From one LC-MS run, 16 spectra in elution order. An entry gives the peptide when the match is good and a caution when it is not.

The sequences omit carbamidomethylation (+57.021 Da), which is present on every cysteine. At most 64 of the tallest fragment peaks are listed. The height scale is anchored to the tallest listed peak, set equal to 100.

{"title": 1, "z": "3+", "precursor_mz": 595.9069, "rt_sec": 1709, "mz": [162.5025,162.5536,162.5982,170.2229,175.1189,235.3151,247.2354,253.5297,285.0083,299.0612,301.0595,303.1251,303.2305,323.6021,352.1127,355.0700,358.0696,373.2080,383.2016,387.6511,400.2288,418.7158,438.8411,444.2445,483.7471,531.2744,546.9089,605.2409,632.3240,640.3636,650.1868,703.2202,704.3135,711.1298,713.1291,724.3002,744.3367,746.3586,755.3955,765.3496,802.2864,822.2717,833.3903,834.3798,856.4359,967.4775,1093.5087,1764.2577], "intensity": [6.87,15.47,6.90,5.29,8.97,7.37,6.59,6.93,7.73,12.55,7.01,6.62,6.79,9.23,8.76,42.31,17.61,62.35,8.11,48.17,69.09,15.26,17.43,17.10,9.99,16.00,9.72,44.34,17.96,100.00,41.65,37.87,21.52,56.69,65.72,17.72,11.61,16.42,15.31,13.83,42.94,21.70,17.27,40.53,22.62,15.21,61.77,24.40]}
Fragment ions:
y(1) 175.1189
y(3) 400.2288
y(4) 531.2744
y(5) 632.3240
y(6) 746.3586
y(7) 833.3903
b(8) 822.2717
y(3)-NH3 383.2016
b(8)-H3PO4 724.3002
Assignment: GGDRS(+79.97)PGDMSNTMPQR (highly likely)
Elemental formula: C65H109N24O29PS2; Neutral mass: 1784.699 Da; Residues the ladder does not order: G1-D8, P14-Q15

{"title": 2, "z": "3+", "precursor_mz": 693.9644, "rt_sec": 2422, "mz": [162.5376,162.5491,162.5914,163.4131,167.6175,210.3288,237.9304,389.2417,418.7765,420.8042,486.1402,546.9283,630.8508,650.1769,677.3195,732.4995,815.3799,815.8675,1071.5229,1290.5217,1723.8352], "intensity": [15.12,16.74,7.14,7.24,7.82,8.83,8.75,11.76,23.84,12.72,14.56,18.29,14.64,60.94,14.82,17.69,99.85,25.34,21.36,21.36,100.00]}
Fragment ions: no ion series assigned
Assignment: unidentified
Neutral mass: 2078.871 Da

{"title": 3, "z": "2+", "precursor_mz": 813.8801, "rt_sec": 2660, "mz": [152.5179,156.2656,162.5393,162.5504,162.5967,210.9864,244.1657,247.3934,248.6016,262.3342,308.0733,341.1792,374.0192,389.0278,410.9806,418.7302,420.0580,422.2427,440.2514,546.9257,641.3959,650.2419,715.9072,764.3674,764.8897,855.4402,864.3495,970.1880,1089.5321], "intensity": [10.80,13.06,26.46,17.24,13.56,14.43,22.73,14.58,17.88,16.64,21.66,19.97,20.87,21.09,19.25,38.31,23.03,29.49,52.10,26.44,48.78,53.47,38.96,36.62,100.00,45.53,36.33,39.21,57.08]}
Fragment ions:
y(2) 244.1657
y(6) 641.3959
y(10) 1089.5321
b(5)-H3PO4 440.2514
precursor-H3PO4++ 764.8897
Assignment: VGSLT(+79.97)PPSS(+79.97)PKTAPK (less likely) or VGS(+79.97)LTPPSS(+79.97)PKTAPK (less likely)
Localization is not certain.
Neutral mass: 1625.746 Da

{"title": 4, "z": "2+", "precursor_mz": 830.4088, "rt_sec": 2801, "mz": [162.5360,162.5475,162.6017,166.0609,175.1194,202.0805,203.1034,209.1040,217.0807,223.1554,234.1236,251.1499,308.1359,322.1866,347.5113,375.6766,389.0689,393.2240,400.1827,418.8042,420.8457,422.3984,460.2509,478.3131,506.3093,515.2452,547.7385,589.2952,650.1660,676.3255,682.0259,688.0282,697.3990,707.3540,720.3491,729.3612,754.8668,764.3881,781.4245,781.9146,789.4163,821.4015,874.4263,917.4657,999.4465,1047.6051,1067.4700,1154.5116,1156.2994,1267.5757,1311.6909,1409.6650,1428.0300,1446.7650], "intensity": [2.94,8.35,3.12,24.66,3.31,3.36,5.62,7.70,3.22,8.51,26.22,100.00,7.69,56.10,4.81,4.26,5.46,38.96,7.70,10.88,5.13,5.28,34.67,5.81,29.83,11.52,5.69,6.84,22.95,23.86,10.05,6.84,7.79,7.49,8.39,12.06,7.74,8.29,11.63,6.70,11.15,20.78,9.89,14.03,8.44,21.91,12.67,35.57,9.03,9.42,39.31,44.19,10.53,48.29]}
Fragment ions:
y(2) 203.1034
y(5) 515.2452
y(10) 1067.4700
y(11) 1154.5116
y(14) 1409.6650
b(2) 251.1499
b(3) 322.1866
b(4) 393.2240
b(5) 506.3093
b(14)++ 729.3612
y(4)-H2O 400.1827
y(14)-H3PO4 1311.6909
b(14)-H2O++ 720.3491
b(15)-H3PO4 1446.7650
a(2) 223.1554
a(5) 478.3131
precursor-H3PO4++ 781.4245
precursor-H2O++ 821.4015
int NS 202.0805
int HA 209.1040
Assignment: IHAALSSLKGS(+79.97)PTNSP (highly likely) or IHAALSS(+79.97)LKGSPTNSP (less likely)
Localization is not certain.
Elemental formula: C68H115N20O26P; Protein match: Tetratricopeptide repeat protein 39B (LOC113065793, A0A6P6M9Y5); Neutral mass: 1658.803 Da; Residues the ladder does not order: I1-H2, S7-S11, P12-N14, S15-P16

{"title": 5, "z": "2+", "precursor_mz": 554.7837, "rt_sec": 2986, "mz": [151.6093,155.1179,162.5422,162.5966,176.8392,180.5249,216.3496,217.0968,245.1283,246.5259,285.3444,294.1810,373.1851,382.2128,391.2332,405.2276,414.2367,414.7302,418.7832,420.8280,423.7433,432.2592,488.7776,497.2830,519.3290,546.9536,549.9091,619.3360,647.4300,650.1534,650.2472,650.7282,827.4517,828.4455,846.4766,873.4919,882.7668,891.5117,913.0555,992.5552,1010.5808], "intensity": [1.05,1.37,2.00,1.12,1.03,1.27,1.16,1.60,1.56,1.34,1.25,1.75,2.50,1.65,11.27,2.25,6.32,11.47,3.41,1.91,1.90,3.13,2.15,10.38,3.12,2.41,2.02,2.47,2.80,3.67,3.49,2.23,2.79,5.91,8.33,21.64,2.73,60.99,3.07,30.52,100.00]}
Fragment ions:
y(2) 294.1810
y(3) 391.2332
y(4) 519.3290
y(5) 647.4300
y(7)-H3PO4++ 432.2592
b(2)-H3PO4 217.0968
Assignment: FS(+79.97)FKKPFK (highly likely)
Elemental formula: C53H78N11O13P; Neutral mass: 1107.553 Da; Residues the ladder does not order: F1-F3, F7-K8

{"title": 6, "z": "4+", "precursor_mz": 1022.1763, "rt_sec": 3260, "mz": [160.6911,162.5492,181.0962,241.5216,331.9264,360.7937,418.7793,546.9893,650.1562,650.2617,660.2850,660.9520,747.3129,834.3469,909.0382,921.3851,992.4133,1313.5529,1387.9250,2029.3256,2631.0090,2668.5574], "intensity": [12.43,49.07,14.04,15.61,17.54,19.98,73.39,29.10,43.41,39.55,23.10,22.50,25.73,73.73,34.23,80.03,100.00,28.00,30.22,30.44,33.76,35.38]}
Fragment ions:
y(6) 660.2850
y(7) 747.3129
y(8) 834.3469
y(9) 921.3851
y(10) 992.4133
Assignment: RTYHLTQNDSQDASAEQSDHDDEVAS(+79.97)LASSSGNCGPR (less likely) or RTYHLTQNDS(+79.97)QDASAEQSDHDDEVASLASSSGNCGPR (less likely) or RTYHLTQNDSQDAS(+79.97)AEQSDHDDEVASLASSSGNCGPR (less likely) or RTYHLTQNDSQDASAEQS(+79.97)DHDDEVASLASSSGNCGPR (less likely)
Localization is not certain.
Neutral mass: 4084.676 Da

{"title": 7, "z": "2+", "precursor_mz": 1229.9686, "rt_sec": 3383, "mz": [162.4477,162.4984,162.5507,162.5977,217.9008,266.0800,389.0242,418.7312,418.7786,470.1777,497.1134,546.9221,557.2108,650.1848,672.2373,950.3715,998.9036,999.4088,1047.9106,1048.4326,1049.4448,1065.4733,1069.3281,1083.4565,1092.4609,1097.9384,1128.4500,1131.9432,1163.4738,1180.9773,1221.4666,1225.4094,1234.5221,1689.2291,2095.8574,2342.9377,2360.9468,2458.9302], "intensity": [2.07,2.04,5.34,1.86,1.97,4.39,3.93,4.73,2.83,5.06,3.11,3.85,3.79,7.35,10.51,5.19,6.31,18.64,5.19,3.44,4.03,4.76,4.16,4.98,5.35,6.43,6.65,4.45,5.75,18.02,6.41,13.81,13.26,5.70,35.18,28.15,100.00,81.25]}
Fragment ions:
y(2) 266.0800
y(8) 950.3715
y(9) 1049.4448
y(11) 1234.5221
b(4) 470.1777
b(5) 557.2108
b(6) 672.2373
b(9) 1069.3281
b(11) 1225.4094
b(19)++ 1047.9106
b(19)-H3PO4++ 998.9036
b(20)-H3PO4 2095.8574
b(20)-H3PO4++ 1048.4326
b(21)-H2O++ 1131.9432
precursor-H3PO4++ 1180.9773
precursor-NH3++ 1221.4666
precursor 2458.9302
Assignment: ACTHSDS(+79.97)TEGVGQVSHTMEVSC (more likely than not) or ACTHSDST(+79.97)EGVGQVSHTMEVSC (less likely)
Localization is not certain.
Neutral mass: 2457.923 Da

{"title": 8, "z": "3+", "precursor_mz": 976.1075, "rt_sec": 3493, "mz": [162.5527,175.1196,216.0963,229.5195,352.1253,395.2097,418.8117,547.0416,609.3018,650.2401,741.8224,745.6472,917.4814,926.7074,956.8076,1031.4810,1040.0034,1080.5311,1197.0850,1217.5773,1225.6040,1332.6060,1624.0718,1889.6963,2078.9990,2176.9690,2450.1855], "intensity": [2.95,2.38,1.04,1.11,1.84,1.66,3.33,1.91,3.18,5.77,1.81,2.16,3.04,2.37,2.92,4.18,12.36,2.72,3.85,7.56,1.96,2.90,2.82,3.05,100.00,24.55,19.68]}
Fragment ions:
y(1) 175.1196
y(10) 917.4814
y(11) 1080.5311
y(12)++ 609.3018
y(13) 1332.6060
y(21) 2176.9690
y(24)++ 1217.5773
y(20)-H2O++ 1031.4810
y(21)-H3PO4 2078.9990
y(21)-H3PO4++ 1040.0034
y(25)-H3PO4++ 1197.0850
y(26)-H3PO4 2450.1855
y(26)-H3PO4++ 1225.6040
int SQ 216.0963
Assignment: YSQGGGSLPAGS(+79.97)TTHLDHYGNTGTGGVVR (about even) or YSQGGGSLPAGSTT(+79.97)HLDHYGNTGTGGVVR (less likely) or YSQGGGSLPAGST(+79.97)THLDHYGNTGTGGVVR (less likely)
Localization is not certain.
Neutral mass: 2925.301 Da

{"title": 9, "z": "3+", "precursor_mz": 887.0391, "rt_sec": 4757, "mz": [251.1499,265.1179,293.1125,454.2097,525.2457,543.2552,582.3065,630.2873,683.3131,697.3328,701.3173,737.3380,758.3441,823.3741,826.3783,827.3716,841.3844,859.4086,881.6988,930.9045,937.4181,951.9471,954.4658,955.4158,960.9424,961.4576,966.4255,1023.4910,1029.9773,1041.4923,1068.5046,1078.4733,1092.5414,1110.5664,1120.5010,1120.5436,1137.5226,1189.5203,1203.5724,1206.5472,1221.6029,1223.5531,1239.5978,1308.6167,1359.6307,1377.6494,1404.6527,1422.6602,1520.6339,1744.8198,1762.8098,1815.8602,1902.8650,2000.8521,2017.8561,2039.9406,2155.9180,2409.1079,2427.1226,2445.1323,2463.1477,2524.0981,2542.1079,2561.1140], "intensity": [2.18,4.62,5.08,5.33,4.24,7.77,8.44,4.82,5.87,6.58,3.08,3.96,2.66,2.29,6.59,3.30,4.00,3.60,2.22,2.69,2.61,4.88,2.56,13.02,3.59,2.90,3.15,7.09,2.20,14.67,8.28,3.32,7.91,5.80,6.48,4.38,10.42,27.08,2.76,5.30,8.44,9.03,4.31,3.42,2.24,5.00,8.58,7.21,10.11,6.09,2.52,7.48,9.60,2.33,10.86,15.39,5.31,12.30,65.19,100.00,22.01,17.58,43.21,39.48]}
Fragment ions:
y(3) 454.2097
y(4) 582.3065
y(5) 697.3328
y(6) 826.3783
y(7) 955.4158
y(8) 1068.5046
y(12) 1520.6339
b(2) 293.1125
b(4) 543.2552
b(5) 630.2873
b(6) 701.3173
b(7) 758.3441
y(7)-H2O 937.4181
y(9)-H3PO4 1137.5226
y(12)-H3PO4 1422.6602
y(16)-H3PO4++ 930.9045
y(17)-H3PO4++ 966.4255
y(19)-H3PO4 2155.9180
y(19)-H3PO4++ 1078.4733
b(4)-H2O 525.2457
b(6)-H2O 683.3131
b(8)-H2O 841.3844
b(9)-H2O 954.4658
b(10)-H3PO4 1041.4923
b(12)-H3PO4 1239.5978
a(2) 265.1179
Assignment: EYLHSAGTIS(+79.97)PTSS(+79.97)LEEDKCFK (about even) or EYLHSAGTIS(+79.97)PTS(+79.97)SLEEDKCFK (less likely)
Localization is not certain.
Neutral mass: 2658.095 Da

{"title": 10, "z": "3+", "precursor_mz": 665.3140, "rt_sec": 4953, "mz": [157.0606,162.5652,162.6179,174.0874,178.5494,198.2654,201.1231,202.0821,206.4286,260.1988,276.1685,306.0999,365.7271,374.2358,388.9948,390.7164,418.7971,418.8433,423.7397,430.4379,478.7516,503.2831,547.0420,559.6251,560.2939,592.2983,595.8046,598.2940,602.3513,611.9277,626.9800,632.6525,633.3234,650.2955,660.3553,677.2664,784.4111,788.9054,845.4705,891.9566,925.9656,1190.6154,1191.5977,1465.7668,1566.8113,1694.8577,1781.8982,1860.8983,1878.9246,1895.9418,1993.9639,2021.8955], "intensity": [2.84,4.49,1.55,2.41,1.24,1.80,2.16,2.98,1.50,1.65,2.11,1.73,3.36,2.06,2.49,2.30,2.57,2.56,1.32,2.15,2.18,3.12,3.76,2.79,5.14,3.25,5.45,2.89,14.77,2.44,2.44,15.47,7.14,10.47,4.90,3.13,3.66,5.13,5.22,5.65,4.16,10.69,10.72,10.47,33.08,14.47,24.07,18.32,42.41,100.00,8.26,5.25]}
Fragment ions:
y(2) 260.1988
y(3) 374.2358
y(4) 503.2831
y(5) 602.3513
y(6)++ 365.7271
y(7) 845.4705
b(2) 202.0821
y(8)-H2O++ 478.7516
y(10)-H3PO4 1190.6154
y(10)-H3PO4++ 595.8046
y(12)-H3PO4 1465.7668
y(13)-H3PO4 1566.8113
y(15)-H3PO4 1781.8982
a(2) 174.0874
precursor-H3PO4+++ 632.6525
Assignment: NSQTFKS(+79.97)FEDKVENIK (almost certain)
Elemental formula: C84H133N22O32P; Protein match: Tumor protein D54-like isoform X1 (LOC113094683, A0A6P6P616); Neutral mass: 1992.920 Da; Residues the ladder does not order: N1-S2, Q3-E9, I15-K16

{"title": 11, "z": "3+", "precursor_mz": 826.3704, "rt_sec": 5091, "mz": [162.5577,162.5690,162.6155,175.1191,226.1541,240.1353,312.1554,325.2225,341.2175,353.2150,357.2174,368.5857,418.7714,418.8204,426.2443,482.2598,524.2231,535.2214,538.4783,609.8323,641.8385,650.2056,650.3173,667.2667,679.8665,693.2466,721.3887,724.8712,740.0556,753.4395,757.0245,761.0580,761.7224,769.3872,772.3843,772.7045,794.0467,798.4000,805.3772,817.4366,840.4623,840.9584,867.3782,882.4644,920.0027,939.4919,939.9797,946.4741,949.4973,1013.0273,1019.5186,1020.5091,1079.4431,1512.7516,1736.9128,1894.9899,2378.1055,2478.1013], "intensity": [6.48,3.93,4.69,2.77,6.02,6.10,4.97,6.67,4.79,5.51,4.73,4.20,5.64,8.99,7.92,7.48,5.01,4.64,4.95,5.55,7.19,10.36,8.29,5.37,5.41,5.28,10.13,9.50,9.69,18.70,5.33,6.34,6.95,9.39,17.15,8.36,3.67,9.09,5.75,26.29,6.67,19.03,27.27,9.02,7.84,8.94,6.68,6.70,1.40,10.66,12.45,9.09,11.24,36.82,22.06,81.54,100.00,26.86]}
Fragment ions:
y(1) 175.1191
y(6) 817.4366
y(7) 946.4741
y(12) 1512.7516
b(4) 524.2231
y(6)-CH4SO 753.4395
y(10)-H2O++ 641.8385
y(13)-H3PO4++ 798.4000
b(4)-H3PO4 426.2443
b(7)-H3PO4 867.3782
b(9)-H3PO4 1079.4431
Assignment: TVRS(+79.97)PYT(+79.97)PDEPKEPIWVM(+15.99)R (highly likely)
Elemental formula: C104H163N27O37P2S; Neutral mass: 2476.089 Da; Residues the ladder does not order: T1-S4, P5-T7, P8-K12, P14-M18

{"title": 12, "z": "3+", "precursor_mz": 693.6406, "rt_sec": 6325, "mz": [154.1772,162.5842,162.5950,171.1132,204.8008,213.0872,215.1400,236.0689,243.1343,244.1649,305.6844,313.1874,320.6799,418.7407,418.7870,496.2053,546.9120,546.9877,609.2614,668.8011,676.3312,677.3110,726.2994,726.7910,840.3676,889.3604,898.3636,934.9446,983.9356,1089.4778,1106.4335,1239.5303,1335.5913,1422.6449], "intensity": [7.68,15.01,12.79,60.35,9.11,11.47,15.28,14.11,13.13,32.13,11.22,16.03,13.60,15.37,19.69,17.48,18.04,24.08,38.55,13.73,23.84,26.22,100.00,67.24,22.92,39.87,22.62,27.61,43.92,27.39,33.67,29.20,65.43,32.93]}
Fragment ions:
y(2) 244.1649
y(5) 609.2614
y(8)++ 496.2053
y(9) 1106.4335
y(12)++ 726.2994
y(15)++ 898.3636
b(2) 171.1132
y(3)-H3PO4 313.1874
y(12)-H3PO4++ 677.3110
y(15)-H2O++ 889.3604
int LE-CO 215.1400
int LE 243.1343
int PFTDSK 676.3312
Assignment: LGLETNPFTDSKS(+79.97)PTS(+79.97)PK (about even) or LGLETNPFTDS(+79.97)KSPTS(+79.97)PK (less likely)
Localization is not certain.
Neutral mass: 2077.900 Da

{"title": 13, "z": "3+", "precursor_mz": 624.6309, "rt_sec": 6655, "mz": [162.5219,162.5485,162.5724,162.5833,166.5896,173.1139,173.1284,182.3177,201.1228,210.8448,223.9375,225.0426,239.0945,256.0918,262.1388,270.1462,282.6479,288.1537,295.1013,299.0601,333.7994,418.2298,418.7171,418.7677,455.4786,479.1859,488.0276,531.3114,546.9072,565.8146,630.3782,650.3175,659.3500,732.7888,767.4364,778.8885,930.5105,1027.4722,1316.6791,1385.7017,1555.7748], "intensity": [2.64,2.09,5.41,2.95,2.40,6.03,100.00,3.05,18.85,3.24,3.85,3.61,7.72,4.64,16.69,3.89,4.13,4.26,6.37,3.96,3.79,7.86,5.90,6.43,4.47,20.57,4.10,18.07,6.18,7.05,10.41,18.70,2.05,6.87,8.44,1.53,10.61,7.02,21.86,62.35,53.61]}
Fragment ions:
y(2) 262.1388
y(4) 418.2298
y(5) 531.3114
y(6) 630.3782
y(7) 767.4364
y(8) 930.5105
y(10)++ 565.8146
y(12) 1316.6791
b(2) 201.1228
b(3) 288.1537
y(13)-H3PO4 1385.7017
b(3)-H2O 270.1462
a(2) 173.1284
Assignment: SLSTS(+79.97)GESLYHVLGVDK (about even) or SLS(+79.97)TSGESLYHVLGVDK (less likely) or SLST(+79.97)SGESLYHVLGVDK (less likely)
Localization is not certain.
Neutral mass: 1870.871 Da

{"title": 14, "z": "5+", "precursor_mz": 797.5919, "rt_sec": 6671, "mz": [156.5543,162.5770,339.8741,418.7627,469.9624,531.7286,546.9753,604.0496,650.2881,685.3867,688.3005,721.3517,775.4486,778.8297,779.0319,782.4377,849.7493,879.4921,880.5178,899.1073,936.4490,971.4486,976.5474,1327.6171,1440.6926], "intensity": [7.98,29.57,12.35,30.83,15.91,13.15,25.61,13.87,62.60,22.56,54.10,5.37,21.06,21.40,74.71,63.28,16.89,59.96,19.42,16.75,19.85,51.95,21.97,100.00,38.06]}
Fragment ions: no ion series assigned
Assignment: no peptide assigned
Neutral mass: 3982.923 Da

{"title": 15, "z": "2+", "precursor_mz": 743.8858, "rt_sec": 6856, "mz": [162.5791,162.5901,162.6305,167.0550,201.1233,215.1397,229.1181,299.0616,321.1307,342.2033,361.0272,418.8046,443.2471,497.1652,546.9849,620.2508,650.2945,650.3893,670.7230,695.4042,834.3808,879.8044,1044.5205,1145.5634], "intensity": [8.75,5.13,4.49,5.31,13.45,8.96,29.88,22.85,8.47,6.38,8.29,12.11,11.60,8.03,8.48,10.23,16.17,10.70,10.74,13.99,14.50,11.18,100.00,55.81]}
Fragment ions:
y(8) 1044.5205
y(9) 1145.5634
b(2) 229.1181
b(3) 342.2033
b(4) 443.2471
a(2) 201.1233
int IT 215.1397
Assignment: VEITHCGQMKRK (about even)
Neutral mass: 1485.757 Da

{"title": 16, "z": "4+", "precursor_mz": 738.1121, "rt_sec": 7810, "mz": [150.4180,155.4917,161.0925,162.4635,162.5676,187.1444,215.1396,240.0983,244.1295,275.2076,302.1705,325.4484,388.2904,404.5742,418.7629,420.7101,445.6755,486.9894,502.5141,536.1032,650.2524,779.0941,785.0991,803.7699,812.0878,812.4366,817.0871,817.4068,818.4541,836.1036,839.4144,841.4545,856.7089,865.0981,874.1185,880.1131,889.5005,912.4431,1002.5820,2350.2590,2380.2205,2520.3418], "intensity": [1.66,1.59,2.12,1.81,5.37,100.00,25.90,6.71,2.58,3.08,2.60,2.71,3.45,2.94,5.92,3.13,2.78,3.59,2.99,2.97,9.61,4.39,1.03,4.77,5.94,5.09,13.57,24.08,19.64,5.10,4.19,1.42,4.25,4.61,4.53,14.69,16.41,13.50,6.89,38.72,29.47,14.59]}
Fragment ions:
y(2) 275.2076
y(3) 388.2904
y(7) 818.4541
y(8) 889.5005
y(9) 1002.5820
y(21) 2380.2205
y(24)+++ 912.4431
b(2) 215.1396
b(3) 302.1705
a(2) 187.1444
int DK 244.1295
Assignment: TLSTS(+79.97)GES(+79.97)LYHVLGVDKLATVDDIKK (less likely) or TLST(+79.97)SGES(+79.97)LYHVLGVDKLATVDDIKK (less likely) or TLST(+79.97)S(+79.97)GESLYHVLGVDKLATVDDIKK (less likely) or TLSTS(+79.97)GESLY(+79.97)HVLGVDKLATVDDIKK (less likely)
Localization is not certain.
Neutral mass: 2948.419 Da

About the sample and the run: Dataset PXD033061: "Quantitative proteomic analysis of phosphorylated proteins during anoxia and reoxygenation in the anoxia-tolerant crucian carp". Sample origin: Carassius carassius. The sample: material: brain; extract: phosphopeptides (TiO2 enrichment). The proteins had been digested by trypsin. The mass spectrometer used for acquisition was Q Exactive.